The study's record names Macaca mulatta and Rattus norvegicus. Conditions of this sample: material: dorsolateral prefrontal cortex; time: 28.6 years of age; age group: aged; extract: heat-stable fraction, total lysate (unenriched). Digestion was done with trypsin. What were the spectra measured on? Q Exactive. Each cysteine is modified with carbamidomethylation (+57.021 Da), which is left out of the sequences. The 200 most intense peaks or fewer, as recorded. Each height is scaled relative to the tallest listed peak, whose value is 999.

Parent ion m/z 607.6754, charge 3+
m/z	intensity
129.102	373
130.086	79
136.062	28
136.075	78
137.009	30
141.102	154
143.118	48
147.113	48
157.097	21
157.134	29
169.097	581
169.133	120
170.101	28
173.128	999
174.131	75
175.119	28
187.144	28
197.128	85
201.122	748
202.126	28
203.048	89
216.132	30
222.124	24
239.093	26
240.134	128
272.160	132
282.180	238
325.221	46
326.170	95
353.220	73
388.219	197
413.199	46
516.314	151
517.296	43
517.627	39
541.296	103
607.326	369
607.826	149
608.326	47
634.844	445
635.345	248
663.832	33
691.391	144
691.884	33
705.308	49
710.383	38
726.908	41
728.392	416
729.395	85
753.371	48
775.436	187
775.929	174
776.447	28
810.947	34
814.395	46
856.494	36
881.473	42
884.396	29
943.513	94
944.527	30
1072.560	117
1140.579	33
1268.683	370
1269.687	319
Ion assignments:
ion	m/z
y1	147.113
y4	388.219
y5	516.314
y7	728.392
y8	856.494
y9	943.513
y10	1072.560
y12	1268.683
y12^2+	634.844
y13^2+	691.391
y14^2+	726.908
y15^2+	775.436
y16^2+	810.947
b2	201.122
b3	272.160
y1-18	129.102
y1-17	130.086
y7-18	710.383
a2	173.128
int(AP-28)	141.102
int(AP)	169.097
int(PV-28)	169.133
int(PV)	197.128
int(SK)	216.132
int(APA)	240.134
int(LAP)	282.180
int(PVE)	326.170
int(LAPA)	353.220
int(PVESK)	541.296
int(AP) isotope	170.101
a2 isotope	174.131
b2 isotope	202.126
y12^2+ isotope	635.345
y7 isotope	729.395
y12 isotope	1269.687
Peptide candidates:
* SLAPALPVESKPDKPSGK (confident, 99%)
Mods: none | Molecular formula: C81H137N21O26 | Explained intensity: 80% | Bonds covered: 12 of 17 | Observed mass: 1820.004 Da | Stretches of unproven order: S1-L2, P7-V8, P12-D13, P15-G17